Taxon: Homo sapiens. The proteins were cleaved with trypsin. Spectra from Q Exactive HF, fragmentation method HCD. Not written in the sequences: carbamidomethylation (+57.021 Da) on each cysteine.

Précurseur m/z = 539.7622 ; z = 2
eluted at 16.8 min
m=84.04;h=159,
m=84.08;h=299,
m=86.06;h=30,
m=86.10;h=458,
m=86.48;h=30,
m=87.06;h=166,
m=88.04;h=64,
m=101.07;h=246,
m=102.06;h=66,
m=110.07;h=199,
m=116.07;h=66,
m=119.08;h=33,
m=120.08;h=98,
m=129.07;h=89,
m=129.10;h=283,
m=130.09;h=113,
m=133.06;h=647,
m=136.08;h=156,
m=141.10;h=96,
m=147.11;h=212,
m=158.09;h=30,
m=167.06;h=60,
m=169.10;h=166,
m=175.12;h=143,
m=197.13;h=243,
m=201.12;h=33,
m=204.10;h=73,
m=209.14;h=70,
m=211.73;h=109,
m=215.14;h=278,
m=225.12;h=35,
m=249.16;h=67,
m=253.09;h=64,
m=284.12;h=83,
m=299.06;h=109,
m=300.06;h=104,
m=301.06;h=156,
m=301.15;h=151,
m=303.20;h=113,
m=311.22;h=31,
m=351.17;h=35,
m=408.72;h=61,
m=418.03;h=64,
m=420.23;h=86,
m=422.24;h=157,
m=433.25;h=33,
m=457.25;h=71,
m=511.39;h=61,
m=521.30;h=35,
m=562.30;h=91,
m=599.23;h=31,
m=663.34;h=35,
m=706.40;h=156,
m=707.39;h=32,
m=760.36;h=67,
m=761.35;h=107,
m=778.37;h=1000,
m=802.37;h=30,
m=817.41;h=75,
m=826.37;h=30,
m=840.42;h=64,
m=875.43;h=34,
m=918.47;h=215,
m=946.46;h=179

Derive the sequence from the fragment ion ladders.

The precursor sits at m/z 539.7622 with charge 2+, so the neutral mass is 1077.510 Da.

Start at 19.018 (water plus a proton) and follow the y series from the C-terminus:
y1 133.06: +114.04 = N
y2 204.10: +71.04 = A
y3 301.15: +97.05 = P
Gap from the last y ion to MH+: 777.37 = a gap that this step does not resolve

b ions, from the N-terminus, starting at a proton (1.007):
b? 433.25: +432.24 = a gap that this step does not resolve
b? 562.30: +129.05 = E
b? 663.34: +101.04 = T
b? 778.37: +115.03 = D
b? 875.43: +97.06 = P
b? 946.46: +71.03 = A
MH+ minus water minus the last b ion: 114.05 = N

Combined: {432.24}ETDPAN. These steps give only the mass of each gap.

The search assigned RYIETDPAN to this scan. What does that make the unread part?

The gap of 432.24 is RYI, calculated 432.249.
Peptide mass: 1077.509 Da (calculated).

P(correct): 0.99
Ion assignments: Imm-E-H2O 84.04, Imm-L/I 86.10, Imm-N 87.06, Imm-D 88.04, Imm-E 102.06, y1 133.06, Imm-Y 136.08, y2 204.10, y3-NH3 284.12, y3 301.15, b3 433.25, b4 562.30, b5 663.34, b6-H2O 760.36, b6-NH3 761.35, b6 778.37, b7 875.43, a8 918.47, b8 946.46